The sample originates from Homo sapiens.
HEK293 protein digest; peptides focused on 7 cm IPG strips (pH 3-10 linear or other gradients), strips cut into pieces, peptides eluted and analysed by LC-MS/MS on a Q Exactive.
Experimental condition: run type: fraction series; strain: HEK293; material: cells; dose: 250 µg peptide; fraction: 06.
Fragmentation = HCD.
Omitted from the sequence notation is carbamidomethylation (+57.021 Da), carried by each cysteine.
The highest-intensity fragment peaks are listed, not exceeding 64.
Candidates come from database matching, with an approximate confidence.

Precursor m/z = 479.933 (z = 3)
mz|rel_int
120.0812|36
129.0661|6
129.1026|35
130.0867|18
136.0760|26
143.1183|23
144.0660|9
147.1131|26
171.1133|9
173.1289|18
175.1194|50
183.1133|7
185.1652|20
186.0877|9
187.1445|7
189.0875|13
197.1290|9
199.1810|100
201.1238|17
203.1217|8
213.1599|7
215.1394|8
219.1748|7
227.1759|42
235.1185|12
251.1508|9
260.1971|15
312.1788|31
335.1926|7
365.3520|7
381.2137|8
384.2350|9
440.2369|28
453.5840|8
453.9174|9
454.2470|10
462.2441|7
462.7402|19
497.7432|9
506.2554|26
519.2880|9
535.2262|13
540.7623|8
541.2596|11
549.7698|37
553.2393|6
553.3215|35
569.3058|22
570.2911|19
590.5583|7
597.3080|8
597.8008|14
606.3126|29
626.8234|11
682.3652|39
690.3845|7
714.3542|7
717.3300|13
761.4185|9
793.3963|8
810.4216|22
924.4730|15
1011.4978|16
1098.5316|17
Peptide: LLLSSNQELQHR (firm)
Modified residues: none; Elemental formula: C61H104N20O20; Theoretical neutral mass: 1436.7736 Da; Intensity explained: 55%; Bonds covered: 10 of 11; Protein's organism: Homo sapiens; Stretches of unproven order: none
Ion assignments:
175.1194,y1
312.1788,y2
440.2369,y3
553.3215,y4
682.3652,y5
810.4216,y6
924.4730,y7
462.7402,y7 2+
1011.4978,y8
506.2554,y8 2+
1098.5316,y9
549.7698,y9 2+
606.3126,y10 2+
227.1759,b2
793.3963,y6-NH3
497.7432,y8-NH3 2+
540.7623,y9-H2O 2+
541.2596,y9-NH3 2+
597.3080,y10-H2O 2+
597.8008,y10-NH3 2+
199.1810,a2
173.1289,int LS-CO
183.1133,int LS-H2O
201.1238,int LS